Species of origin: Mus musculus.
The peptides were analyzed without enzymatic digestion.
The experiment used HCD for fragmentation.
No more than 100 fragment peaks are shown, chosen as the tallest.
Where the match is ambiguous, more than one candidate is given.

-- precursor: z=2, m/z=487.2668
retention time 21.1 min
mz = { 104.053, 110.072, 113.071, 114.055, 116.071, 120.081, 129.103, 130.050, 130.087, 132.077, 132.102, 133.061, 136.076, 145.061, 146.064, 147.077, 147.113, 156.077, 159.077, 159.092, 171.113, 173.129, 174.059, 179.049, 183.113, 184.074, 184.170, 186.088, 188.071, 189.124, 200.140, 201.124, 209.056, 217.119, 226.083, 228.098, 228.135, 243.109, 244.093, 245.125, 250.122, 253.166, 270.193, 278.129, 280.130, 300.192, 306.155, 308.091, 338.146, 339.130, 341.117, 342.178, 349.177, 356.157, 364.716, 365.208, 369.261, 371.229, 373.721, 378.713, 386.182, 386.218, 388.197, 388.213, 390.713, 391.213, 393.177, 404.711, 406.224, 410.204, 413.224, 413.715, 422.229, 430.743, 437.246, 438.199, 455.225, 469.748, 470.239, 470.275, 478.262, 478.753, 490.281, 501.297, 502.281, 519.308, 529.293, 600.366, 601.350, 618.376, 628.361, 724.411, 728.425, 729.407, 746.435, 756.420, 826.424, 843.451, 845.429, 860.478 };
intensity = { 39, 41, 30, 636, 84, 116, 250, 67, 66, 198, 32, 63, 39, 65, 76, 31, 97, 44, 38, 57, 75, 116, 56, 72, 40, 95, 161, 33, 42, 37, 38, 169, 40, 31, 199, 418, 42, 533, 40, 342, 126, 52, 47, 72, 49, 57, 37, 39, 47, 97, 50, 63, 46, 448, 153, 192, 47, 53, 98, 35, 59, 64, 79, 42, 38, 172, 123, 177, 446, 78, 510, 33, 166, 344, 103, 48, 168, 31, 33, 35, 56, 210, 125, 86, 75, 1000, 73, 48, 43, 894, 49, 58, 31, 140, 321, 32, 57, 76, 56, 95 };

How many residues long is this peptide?
Its length is 8 residues.

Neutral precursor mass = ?
By the relation M = (m/z − 1.00728) × 2, M is 972.519 Da.

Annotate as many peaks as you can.
147.11: y1 +K, 250.12: y2 +C, 406.22: y3 +R, 519.31: y4 +I, 618.38: y5 +V, 746.44: y6 +Q, 373.72: y6^2, 860.48: y7 +N, 430.74: y7^2, 114.06: b1 +(ac)-A, 228.10: b2 +N, 356.16: b3 +Q, 455.23: b4 +V, 724.41: b6 +IR, 129.10: y1-H2O, 130.09: y1-NH3, 388.21: y3-H2O, 501.30: y4-H2O, 502.28: y4-NH3, 601.35: y5-NH3, 729.41: y6-NH3, 365.21: y6-NH3^2, 843.45: y7-NH3, 422.23: y7-NH3^2, 338.15: b3-H2O, 339.13: b3-NH3, 438.20: b4-NH3, 478.26: p-H2O^2, 478.75: p-NH3^2, 200.14: internal-QV-CO, 228.14: internal-QV, 243.11: internal-NQ, 270.19: internal-IR, 342.18: internal-NQV, 369.26: internal-VIR

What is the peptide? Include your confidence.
{"(ac)-ANQVIRCK": "confident"}